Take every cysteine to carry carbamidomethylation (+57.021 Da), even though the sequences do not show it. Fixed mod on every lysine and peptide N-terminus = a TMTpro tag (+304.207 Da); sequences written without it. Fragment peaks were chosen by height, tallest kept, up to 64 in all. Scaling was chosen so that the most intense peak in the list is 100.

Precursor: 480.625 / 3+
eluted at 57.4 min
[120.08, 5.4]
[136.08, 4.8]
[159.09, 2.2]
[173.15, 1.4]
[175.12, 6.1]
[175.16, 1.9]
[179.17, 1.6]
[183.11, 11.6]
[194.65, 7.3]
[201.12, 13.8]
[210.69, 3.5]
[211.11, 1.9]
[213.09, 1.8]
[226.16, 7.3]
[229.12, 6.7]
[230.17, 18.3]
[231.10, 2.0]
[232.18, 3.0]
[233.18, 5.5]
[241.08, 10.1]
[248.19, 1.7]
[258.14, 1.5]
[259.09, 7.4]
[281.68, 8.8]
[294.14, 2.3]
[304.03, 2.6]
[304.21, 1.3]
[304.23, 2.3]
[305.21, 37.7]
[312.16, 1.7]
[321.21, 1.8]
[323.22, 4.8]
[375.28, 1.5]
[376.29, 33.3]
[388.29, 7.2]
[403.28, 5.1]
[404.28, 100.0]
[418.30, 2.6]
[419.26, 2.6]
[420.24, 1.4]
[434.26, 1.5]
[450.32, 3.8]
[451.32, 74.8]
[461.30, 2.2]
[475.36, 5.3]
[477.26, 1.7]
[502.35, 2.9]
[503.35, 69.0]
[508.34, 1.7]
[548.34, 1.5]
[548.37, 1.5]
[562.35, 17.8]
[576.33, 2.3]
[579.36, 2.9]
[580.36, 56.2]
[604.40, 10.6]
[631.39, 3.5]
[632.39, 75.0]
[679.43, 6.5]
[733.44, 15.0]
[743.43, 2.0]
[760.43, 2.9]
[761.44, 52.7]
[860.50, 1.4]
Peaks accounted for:
mz,ion
451.32,y1 +K
226.16,y1++
580.36,y2 +E
679.43,y3 +V
404.28,b1 +V
503.35,b2 +V
632.39,b3 +E
761.44,b4 +E
860.50,b5 +V
562.35,y2-H2O
281.68,y2-H2O++
743.43,b4-H2O
376.29,a1
475.36,a2
604.40,a3
733.44,a4
201.12,internal-VE-CO
211.11,internal-VE-H2O
229.12,internal-VE
231.10,internal-EE-CO
241.08,internal-EE-H2O
259.09,internal-EE
305.21,intact tag
Suggested sequence: VVEEVEK
Reliability: 0.99
Modifications: only the fixed ones | Chemical formula: C52[13C]14H112N10[15N]4O20 | Backbone bonds with an ion: 6 of 6 | Measured neutral mass: 1438.853 Da | Order taken from the database: none

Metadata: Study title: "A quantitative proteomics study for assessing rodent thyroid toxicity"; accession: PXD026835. The sample was taken from Rattus norvegicus. The sample: strain: Wistar (RjHan:WI), male; material: liver; fraction: 2. Digestion: trypsin. Acquired on Q Exactive HF with HCD.